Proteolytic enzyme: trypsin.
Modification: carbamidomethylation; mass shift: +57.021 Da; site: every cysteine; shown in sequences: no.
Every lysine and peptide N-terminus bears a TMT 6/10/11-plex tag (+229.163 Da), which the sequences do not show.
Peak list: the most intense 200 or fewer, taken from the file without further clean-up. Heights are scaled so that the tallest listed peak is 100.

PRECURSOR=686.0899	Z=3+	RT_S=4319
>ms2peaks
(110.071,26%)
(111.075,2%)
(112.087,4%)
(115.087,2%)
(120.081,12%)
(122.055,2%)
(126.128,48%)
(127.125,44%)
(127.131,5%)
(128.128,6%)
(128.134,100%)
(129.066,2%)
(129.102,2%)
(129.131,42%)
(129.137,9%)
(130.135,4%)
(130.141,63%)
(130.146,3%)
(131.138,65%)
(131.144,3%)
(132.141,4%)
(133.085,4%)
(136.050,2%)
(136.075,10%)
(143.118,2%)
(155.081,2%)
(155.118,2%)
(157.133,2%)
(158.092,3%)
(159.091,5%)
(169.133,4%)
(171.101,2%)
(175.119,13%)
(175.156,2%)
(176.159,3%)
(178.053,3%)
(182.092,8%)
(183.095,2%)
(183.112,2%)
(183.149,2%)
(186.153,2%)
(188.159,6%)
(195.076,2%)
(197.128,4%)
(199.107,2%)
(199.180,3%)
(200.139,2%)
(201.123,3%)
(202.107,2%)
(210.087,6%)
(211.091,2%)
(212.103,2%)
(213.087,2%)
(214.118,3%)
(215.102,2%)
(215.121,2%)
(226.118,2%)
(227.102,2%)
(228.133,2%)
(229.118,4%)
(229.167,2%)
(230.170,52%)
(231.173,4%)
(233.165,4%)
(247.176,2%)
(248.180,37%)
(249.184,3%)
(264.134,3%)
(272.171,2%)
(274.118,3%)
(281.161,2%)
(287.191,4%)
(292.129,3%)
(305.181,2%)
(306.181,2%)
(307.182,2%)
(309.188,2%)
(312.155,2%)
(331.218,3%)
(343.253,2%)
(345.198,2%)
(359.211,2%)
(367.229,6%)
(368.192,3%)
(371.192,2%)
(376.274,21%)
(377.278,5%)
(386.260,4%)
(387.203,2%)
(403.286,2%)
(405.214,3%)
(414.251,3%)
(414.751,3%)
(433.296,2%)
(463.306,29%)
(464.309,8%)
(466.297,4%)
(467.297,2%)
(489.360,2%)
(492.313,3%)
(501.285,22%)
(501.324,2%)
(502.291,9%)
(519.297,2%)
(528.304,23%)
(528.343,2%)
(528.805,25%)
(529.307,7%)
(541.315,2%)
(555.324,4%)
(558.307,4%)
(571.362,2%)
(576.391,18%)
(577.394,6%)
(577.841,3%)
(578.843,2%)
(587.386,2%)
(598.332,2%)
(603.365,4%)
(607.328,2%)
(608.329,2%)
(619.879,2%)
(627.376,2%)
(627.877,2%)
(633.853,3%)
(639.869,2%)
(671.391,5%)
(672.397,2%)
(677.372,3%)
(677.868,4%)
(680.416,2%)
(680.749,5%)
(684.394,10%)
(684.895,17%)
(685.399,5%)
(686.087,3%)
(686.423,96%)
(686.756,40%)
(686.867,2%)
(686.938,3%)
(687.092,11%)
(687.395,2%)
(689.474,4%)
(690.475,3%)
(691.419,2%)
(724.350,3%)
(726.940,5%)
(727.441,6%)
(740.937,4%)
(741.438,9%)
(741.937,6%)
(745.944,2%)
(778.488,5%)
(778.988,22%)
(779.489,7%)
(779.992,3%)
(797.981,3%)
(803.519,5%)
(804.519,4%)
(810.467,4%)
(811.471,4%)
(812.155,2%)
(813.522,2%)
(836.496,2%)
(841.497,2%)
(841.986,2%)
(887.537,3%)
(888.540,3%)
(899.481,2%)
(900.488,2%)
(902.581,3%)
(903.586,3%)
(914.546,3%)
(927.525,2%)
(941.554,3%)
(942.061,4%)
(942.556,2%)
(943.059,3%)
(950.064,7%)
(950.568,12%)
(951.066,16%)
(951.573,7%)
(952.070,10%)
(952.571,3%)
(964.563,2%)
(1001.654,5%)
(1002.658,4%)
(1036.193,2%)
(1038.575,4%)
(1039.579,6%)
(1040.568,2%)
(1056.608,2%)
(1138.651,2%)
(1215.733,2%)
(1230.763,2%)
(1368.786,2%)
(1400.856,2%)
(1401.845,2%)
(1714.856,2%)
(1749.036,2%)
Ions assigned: 128.134 is tag reporter, 131.138 is tag reporter, 130.141 is tag reporter, 230.170 is tag ion, 126.128 is tag reporter, 127.125 is tag reporter, 129.131 is tag reporter, 463.306 is y2, 528.805 is b8(2+)+i, 528.304 is b8(2+), 501.285 is b3, 376.274 is y1, 576.391 is y3, 684.394 is b11(2+), 502.291 is b3+i, 129.137 is tag reporter, 464.309 is y2+i, 529.307 is b8(2+)+2i, 577.394 is y3+i, 128.128 is tag reporter, 803.519 is y5, 1001.654 is y7, 778.488 is y12(2+), 671.391 is b5, 680.749 is precursor-NH3(3+)+i, 127.131 is tag reporter, 377.278 is y1+i, 1002.658 is y7+i, 1038.575 is b8-NH3, 231.173 is tag ion+i, 810.467 is b6-NH3, 112.087 is Imm-R-NH3, 689.474 is y4, 804.519 is y5+i, 130.135 is tag reporter, 558.307 is b4, 811.471 is b6-NH3+i, 386.260 is b2, 287.191 is b1, 740.937 is b12(2+), 132.141 is tag reporter+i, 131.144 is tag reporter, 686.087 is precursor(3+), 130.146 is tag reporter, 577.841 is b9(2+), 414.251 is b6(2+), 903.586 is y6+i, 902.581 is y6, 690.475 is y4+i, 627.877 is b10(2+)+i, 680.416 is precursor-NH3(3+), 627.376 is b10(2+), 519.297 is b8-H2O(2+), 672.397 is b5+i
Candidate: GVDGLRLDVVNLISK
Conf.: confident
Alternatives: none in contention
PTMs: only the fixed ones
Chemical formula: C86[13C]8H164N22[15N]2O26
Mass error: +1.0 ppm
Explained intensity: 51%
Bonds covered: 13 of 14
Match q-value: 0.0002
Residues the ladder does not order: L7-D8